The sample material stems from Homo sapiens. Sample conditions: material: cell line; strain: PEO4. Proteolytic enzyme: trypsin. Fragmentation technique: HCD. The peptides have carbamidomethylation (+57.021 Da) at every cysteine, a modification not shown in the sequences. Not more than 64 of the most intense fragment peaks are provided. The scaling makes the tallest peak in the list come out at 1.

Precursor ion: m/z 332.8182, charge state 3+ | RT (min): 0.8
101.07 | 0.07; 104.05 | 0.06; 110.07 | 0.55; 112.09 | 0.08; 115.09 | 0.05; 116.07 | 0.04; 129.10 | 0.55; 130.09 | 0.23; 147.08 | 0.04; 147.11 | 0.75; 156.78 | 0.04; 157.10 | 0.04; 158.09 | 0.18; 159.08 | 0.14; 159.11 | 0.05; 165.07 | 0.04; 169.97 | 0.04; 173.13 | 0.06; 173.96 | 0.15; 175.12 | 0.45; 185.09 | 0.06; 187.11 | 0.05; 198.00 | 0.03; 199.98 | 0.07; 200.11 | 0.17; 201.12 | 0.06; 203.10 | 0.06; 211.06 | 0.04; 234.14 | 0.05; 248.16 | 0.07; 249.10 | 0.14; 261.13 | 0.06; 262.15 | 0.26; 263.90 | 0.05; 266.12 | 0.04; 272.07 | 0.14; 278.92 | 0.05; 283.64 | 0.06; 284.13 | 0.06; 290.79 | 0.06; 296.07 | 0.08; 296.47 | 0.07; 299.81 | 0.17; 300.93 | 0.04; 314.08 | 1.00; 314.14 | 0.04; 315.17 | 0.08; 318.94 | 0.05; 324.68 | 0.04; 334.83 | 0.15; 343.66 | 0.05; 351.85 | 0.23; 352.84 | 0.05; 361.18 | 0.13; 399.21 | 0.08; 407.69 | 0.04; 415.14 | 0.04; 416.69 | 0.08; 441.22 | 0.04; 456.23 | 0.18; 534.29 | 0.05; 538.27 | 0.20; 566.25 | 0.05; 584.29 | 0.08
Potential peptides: {"M[+15.9949]QHQGHSR": "99%"}
Modified residues: oxidation on M1 | Elemental formula: C38H61N17O13S | Monoisotopic mass: 995.4355 Da | Precursor mass error: -2.8 ppm | Matched intensity: 30% | Bonds covered: 6 of 7 | Protein match: Vacuolar protein sorting-associated protein 35 (VPS35, Q96QK1) | Residues whose order the peaks leave open: M1-Q2
Peak labels: 101.07 imm(Q), 104.05 imm(M), 110.07 imm(H), 112.09 imm(R-NH3), 158.09 y1-NH3+, 175.12 y1+, 200.11 y3++, 262.15 y2+, 283.64 y5-H2O++, 284.13 y5-NH3++, 361.18 y6++, 399.21 y3+, 416.69 y7-NH3++, 456.23 y4+, 584.29 y5+